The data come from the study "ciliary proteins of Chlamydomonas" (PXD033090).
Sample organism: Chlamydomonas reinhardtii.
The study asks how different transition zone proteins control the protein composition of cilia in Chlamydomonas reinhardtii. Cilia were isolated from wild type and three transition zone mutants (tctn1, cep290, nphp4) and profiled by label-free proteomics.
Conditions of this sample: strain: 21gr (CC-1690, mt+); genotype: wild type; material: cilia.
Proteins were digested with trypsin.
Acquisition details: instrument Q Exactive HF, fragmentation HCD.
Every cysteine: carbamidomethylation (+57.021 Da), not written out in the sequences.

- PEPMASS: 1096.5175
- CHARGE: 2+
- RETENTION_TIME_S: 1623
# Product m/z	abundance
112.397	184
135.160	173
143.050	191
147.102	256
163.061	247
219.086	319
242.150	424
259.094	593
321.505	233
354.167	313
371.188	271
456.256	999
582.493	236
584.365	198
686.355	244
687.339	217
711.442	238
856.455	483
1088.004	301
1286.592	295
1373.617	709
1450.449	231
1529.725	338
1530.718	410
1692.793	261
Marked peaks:
y4: 456.256
y8: 856.455
y12: 1286.592
y13 +S: 1373.617
y15 +GV: 1529.725
y16 +Y: 1692.793
b2 +EE: 259.094
b3-H2O: 354.167
p-NH3++: 1088.004
int(LQ): 242.150
int(ELQ): 371.188
y15 M+1: 1530.718
Peptide call: EELQYGVSNSNDGTNKPSPR
Est. probability: 0.90
Modifications: none | Molecular formula: C90H142N28O36 | Theoretical neutral mass: 2191.0142 Da | Error: +2.9 ppm | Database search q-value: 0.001 | Source protein: Uncharacterized protein (CHLRE_11g468850v5, A0A2K3D882) | Species: Chlamydomonas reinhardtii | Precursor neutral mass: 2191.020 Da | Residues whose order the peaks leave open: L3-Q4, G6-V7, N9-D12, G13-K16, P17-R20